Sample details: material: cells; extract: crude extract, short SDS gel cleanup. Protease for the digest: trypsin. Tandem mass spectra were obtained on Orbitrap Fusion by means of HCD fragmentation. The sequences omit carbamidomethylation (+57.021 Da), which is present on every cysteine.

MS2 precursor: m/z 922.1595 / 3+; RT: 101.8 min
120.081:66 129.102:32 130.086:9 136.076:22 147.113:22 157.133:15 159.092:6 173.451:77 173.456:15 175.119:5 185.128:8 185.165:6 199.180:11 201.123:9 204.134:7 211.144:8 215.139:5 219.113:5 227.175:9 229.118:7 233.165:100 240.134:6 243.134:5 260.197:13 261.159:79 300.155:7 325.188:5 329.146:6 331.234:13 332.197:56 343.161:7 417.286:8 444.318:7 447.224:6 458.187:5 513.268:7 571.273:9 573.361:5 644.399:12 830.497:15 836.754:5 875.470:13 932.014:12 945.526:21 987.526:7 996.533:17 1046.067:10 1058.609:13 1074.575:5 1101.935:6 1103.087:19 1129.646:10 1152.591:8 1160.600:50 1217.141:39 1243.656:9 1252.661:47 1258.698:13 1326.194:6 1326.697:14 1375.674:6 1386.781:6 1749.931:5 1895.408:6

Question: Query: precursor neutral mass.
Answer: It comes to 2763.457 Da, via (m/z − 1.00728) × 3.

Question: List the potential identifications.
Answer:
  LFAIDNVELSFEKEALDSVAELAIK (0.99)

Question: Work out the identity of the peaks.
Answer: 120.081 immonium F, 129.102 y1-H2O, 130.086 y1-NH3, 147.113 y1, 157.133 AI-CO internal, 185.128 AI internal, 201.123 LS internal, 215.139 EL-CO internal, 219.113 FA internal, 229.118 ID internal, 233.165 a2, 243.134 EL internal, 260.197 y2, 261.159 b2, 300.155 AID internal, 329.146 DNV internal, 331.234 y3, 332.197 b3, 343.161 IDN internal, 444.318 y4, 447.224 FAID internal, 458.187 DNVE internal, 573.361 y5, 644.399 y6, 830.497 y8, 875.470 y16 2+, 932.014 y17 2+, 945.526 y9, 987.526 y18-H2O 2+, 996.533 y18 2+, 1046.067 y19 2+, 1058.609 y10, 1103.087 y20 2+, 1129.646 y11, 1160.600 y21 2+, 1217.141 y22 2+, 1243.656 y23-H2O 2+, 1252.661 y23 2+, 1258.698 y12, 1326.194 y24 2+, 1326.697 y24 2+ isotope, 1386.781 y13, 1749.931 y16